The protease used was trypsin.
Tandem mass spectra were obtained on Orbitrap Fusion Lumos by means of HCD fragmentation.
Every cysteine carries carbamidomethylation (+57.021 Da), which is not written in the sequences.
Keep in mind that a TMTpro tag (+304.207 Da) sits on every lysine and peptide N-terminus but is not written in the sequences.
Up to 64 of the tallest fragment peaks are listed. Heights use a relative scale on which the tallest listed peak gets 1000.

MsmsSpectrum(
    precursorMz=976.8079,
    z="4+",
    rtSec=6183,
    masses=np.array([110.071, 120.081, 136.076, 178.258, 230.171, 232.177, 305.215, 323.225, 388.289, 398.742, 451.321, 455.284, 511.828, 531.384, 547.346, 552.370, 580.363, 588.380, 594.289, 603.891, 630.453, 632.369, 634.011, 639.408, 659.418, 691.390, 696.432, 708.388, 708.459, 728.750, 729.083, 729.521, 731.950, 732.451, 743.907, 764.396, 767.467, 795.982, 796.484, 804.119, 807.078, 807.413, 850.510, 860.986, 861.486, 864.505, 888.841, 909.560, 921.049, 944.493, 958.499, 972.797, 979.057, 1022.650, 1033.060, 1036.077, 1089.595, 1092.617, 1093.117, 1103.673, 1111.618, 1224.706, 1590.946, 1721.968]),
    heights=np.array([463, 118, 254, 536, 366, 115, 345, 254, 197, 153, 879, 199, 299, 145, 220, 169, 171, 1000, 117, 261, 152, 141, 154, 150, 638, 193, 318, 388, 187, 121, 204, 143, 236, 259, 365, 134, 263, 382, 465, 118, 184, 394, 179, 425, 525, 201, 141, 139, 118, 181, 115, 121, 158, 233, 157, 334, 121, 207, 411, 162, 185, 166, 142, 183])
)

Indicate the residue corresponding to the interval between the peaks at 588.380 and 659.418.
The spacing comes out at 71.038. That corresponds to alanine (A), residue mass 71.037.

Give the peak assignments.
451.321: y1+ +K | 588.380: y2+ +H | 659.418: y3+ +A | 796.484: y4+ +H | 398.742: y4++ | 909.560: y5+ +L | 455.284: y5++ | 1111.618: y7+ +SD | 1224.706: y8+ +L | 860.986: y14++ | 1022.650: b4+ | 511.828: b4++ | 547.346: b5++ +A | 603.891: b6++ +L | 639.408: b7++ +A | 696.432: b8++ +N | 731.950: b9++ +A | 767.467: b10++ +A | 1590.946: b11+ +G | 795.982: b11++ | 864.505: b12++ +H | 921.049: b13++ +L | 1036.077: b15++ +DD | 1092.617: b16++ +L | 728.750: b16+++ | 110.071: imm H | 305.215: intact tag | 729.083: b16+++ 13C | 732.451: b9++ 13C | 861.486: y14++ 13C | 1093.117: b16++ 13C

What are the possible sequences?
KVADALANAAGHLDDLPGALSALSDLHAHK, 0.99

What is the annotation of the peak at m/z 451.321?
m/z 451.321 is identified as y1+, representing the last residue (K), charge 1+.

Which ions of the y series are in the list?
y1, y2, y3, y4, y5, y7, y8 and y14.